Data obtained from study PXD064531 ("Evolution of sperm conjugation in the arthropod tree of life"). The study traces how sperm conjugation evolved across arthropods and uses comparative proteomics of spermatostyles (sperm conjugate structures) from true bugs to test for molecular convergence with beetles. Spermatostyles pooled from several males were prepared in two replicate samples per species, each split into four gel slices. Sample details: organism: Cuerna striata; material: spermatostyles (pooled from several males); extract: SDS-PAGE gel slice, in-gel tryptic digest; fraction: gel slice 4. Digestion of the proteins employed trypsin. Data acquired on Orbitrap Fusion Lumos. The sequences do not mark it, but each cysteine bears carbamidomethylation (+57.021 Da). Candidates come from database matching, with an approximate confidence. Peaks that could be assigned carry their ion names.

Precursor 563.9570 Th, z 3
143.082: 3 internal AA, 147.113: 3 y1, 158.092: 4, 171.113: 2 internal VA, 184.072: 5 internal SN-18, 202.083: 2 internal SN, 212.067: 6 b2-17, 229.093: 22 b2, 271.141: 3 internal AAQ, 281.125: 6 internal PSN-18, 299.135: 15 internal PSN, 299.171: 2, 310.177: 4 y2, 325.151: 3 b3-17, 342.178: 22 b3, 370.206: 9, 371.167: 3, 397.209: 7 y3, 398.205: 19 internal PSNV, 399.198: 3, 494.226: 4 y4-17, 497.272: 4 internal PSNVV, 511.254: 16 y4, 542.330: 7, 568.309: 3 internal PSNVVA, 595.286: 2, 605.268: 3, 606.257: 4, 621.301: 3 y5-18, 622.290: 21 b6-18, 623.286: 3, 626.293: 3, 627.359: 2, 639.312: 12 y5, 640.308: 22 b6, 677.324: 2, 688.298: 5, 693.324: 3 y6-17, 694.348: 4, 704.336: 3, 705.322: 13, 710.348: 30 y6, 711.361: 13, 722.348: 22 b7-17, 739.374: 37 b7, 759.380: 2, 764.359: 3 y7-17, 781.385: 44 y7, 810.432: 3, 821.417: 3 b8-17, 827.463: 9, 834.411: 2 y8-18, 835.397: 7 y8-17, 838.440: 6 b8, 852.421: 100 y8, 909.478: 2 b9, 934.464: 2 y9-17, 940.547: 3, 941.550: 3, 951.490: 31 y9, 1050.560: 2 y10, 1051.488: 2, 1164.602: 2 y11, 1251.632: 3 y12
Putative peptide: NNLPSNVVAAAQNSYK
Probability correct: 99%
PTMs: none; Theoretical neutral mass: 1688.8482 Da; Mass error: +0.6 ppm; Bond coverage: 14 of 15; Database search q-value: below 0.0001; Stretches of unproven order: none